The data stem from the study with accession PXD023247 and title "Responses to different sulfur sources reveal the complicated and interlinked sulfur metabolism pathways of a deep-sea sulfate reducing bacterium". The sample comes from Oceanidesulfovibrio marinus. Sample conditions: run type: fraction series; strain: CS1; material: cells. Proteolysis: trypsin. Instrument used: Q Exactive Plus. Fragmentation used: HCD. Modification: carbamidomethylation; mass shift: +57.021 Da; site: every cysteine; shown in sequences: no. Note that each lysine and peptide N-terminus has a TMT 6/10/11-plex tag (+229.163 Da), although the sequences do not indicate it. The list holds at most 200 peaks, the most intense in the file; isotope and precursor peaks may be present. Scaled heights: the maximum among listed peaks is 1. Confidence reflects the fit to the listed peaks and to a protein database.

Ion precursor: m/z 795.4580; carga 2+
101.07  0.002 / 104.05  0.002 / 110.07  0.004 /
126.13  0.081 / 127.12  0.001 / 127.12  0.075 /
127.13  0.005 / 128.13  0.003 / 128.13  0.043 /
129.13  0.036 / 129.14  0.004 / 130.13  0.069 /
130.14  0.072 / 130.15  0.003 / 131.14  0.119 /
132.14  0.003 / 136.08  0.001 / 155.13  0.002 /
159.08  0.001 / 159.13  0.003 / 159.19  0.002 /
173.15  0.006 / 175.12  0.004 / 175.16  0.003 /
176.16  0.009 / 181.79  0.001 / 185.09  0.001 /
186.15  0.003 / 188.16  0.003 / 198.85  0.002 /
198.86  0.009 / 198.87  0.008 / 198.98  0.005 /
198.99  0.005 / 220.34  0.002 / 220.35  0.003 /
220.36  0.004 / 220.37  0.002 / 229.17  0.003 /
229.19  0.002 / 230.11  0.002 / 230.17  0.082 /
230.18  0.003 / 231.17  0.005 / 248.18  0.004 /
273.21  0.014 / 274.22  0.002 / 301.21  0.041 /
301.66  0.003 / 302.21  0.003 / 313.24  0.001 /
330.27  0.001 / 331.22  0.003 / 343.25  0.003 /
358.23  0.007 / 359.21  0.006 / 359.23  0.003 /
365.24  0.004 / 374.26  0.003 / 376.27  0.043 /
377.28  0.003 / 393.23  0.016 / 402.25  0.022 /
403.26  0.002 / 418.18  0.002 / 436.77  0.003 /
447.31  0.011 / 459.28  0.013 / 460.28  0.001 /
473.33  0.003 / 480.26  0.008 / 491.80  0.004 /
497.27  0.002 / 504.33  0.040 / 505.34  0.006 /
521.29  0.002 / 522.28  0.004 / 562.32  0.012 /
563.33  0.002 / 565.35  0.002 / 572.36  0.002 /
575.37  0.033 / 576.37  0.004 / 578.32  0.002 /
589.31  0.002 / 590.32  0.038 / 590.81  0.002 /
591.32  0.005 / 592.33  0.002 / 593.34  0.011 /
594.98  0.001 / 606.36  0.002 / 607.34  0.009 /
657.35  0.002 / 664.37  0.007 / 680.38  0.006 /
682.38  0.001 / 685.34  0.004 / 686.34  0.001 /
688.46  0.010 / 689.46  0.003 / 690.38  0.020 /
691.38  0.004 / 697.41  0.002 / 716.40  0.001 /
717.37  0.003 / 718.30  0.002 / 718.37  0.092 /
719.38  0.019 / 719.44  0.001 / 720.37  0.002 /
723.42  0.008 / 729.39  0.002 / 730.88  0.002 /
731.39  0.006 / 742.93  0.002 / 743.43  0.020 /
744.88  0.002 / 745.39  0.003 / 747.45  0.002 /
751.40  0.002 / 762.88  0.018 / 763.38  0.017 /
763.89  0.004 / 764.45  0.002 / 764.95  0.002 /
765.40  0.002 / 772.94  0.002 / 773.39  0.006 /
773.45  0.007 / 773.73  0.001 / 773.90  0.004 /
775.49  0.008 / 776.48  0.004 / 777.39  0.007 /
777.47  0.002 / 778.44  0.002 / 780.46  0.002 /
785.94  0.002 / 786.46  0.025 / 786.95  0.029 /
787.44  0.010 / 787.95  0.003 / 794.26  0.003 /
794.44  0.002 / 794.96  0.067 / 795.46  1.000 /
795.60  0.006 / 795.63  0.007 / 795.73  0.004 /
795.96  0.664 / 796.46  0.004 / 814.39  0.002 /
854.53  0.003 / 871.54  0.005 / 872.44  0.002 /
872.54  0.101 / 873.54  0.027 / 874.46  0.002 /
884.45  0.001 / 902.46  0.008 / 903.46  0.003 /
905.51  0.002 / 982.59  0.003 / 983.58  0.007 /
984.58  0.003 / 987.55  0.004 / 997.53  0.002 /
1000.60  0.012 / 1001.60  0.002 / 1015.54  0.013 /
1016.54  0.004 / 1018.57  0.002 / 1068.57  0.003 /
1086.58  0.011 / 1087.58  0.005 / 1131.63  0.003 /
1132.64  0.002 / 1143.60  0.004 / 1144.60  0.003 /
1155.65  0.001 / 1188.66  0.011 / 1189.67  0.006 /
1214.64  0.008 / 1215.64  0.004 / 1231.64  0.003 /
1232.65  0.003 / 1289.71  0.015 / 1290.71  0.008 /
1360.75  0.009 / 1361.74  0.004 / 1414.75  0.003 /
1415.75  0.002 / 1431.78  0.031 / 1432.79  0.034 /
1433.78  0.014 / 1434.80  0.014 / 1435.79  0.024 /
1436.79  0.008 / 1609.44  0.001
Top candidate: ATGMQPSLAGAK
Conf.: confident
Mods: only the fixed ones; Calculated monoisotopic mass: 1588.9013 Da; Intensity explained: 39%; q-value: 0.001; From protein: CoB--CoM heterodisulfide reductase iron-sulfur subunit A family protein (DQK91_00235, A0A6P1ZKR0); Location: 346-357; Termini: one end was not made by the enzyme; Residues whose order the peaks leave open: none
Fragment ions: Q immonium (101.07), M immonium (104.05), tag reporter (126.13), tag reporter (127.12), tag reporter (127.13), tag reporter (128.13), tag reporter (128.13), tag reporter (129.13), tag reporter (129.14), tag reporter (130.13), tag reporter (130.14), tag reporter (130.15), tag reporter (131.14), tag reporter iso1 (132.14), int(PS) (185.09), whole tag (230.17), whole tag iso1 (231.17), a1 (273.21), a1 iso1 (274.22), b1 (301.21), b1 iso1 (302.21), a2 (374.26), y1 (376.27), y1 iso1 (377.28), b2 (402.25), b2 iso1 (403.26), int(TGMQ) (418.18), y7²⁺ (436.77), y2 (447.31), b3 (459.28), b3 iso1 (460.28), y8-H2O²⁺ (491.80), int(PSLAGA) (497.27), y3 (504.33), y3 iso1 (505.34), a4 (562.32), a4 iso1 (563.33), y4 (575.37), y4 iso1 (576.37), b4 (590.32), b4 iso1 (591.32), b4 iso2 (592.33), y5 (688.46), y5 iso1 (689.46), a5 (690.38), a5 iso1 (691.38), b5 (718.37), b5 iso1 (719.38), y6 (775.49), p-H2O²⁺ (786.46), p-NH3²⁺ (786.95), p-NH3²⁺ iso1 (787.44), p-NH3²⁺ iso2 (787.95), y7-H2O (854.53), y7 (872.54), y7 iso1 (873.54), a7 (874.46), b7-H2O (884.45), b7 (902.46), b7 iso1 (903.46), y8-H2O (982.59), y8-NH3 (983.58), y8-NH3 iso1 (984.58), a8 (987.55), b8-H2O (997.53), y8 (1000.60), y8 iso1 (1001.60), b8 (1015.54), b8 iso1 (1016.54), b9-H2O (1068.57), b9 (1086.58), b9 iso1 (1087.58), y9 (1131.63), y9 iso1 (1132.64), b10 (1143.60), b10 iso1 (1144.60), y10 (1188.66), y10 iso1 (1189.67), b11 (1214.64), b11 iso1 (1215.64), y11 (1289.71), y11 iso1 (1290.71)